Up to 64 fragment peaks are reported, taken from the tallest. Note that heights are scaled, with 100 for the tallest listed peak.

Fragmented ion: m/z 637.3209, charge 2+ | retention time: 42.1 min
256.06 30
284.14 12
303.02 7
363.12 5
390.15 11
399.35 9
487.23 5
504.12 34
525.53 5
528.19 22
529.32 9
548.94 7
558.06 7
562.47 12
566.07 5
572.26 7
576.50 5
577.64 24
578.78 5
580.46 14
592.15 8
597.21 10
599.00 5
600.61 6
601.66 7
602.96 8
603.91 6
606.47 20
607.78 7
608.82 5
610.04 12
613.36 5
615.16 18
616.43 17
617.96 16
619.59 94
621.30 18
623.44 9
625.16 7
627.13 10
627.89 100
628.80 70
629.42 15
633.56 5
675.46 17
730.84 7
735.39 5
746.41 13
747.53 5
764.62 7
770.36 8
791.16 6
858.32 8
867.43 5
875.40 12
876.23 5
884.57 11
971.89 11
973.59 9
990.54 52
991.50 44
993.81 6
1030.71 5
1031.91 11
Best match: [+57.0215]-LIDELENSQR
How sure: low
Fragment ions: 303.02 [y2] | 390.15 [y3] | 504.12 [y4] | 746.41 [y6] | 875.40 [y7] | 990.54 [y8] | 284.14 [b2] | 399.35 [b3] | 528.19 [b4] | 770.36 [b6] | 884.57 [b7] | 615.16 [y5-H2O] | 858.32 [y7-NH3] | 623.44 [b5-H2O] | 867.43 [b7-NH3] | 256.06 [a2] | 613.36 [a5] | 627.89 [prec-H2O^2] | 529.32 [b4 iso1] | 747.53 [y6 iso1] | 876.23 [y7 iso1]

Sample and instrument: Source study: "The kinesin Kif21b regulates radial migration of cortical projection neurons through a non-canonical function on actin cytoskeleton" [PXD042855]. Taxon: Mus musculus. Proteins were subjected to digestion with trypsin. Tandem mass spectra were obtained on Orbitrap Exploris 480 by means of CID fragmentation. The fragment scans are low resolution (about ±0.5 m/z).